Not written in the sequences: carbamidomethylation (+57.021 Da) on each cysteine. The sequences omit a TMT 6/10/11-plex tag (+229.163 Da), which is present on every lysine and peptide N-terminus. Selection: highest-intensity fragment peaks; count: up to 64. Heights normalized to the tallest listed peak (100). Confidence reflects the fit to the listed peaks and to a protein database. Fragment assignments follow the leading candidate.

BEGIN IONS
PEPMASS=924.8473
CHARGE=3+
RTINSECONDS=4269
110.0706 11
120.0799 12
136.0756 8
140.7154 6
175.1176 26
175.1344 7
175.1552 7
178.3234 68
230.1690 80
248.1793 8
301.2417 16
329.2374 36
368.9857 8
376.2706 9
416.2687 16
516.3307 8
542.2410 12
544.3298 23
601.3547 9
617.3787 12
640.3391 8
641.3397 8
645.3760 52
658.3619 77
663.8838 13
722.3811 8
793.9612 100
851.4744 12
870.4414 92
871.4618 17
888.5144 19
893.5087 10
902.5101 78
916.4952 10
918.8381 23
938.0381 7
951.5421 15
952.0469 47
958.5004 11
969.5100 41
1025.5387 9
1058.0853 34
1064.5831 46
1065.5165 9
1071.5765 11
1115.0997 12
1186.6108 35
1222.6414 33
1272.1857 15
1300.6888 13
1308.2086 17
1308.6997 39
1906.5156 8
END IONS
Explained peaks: y1 +R 175.1176; y7 658.3619; y9 +PD 870.4414; y10 +V 969.5100; y11^2 +K 663.8838; y13^2 +FL 793.9612; y14^2 +D 851.4744; y16^2 +SL 951.5421; y18^2 +PE 1064.5831; y19^2 +T 1115.0997; y21^2 +SQ 1222.6414; b1 +V 329.2374; b2 +S 416.2687; b3 +Q 544.3298; b4 +T 645.3760; b6 +PE 871.4618; b7 +S 958.5004; b8 +L 1071.5765; b9 +D 1186.6108; b12^2 +FLK 902.5101; b13^2 +V 952.0469; b15^2 +PD 1058.0853; y7-NH3 641.3397; b12-H2O^2 893.5087; a1 301.2417; a3 516.3307; a4 617.3787; p-H2O^3 918.8381; internal PESLD 542.2410; immonium F 120.0799; tag ion 230.1690
ID: VSQTPESLDFLKVPDQGAAGVR
Reliability: 99%
Competing matches: none in contention
Modified residues: only the fixed ones
Error: -0.8 ppm
Backbone bonds with an ion: 13 of 21
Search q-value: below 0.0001
Protein match: Unconventional myosin-Ie (MYO1E, Q12965)
Position in protein: 1008-1029
Species: Homo sapiens

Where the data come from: In terms of species, the sample is from Homo sapiens. Experimental condition: material: cultured cells. The digestion used trypsin. Spectra from Orbitrap Fusion Lumos, fragmentation method HCD.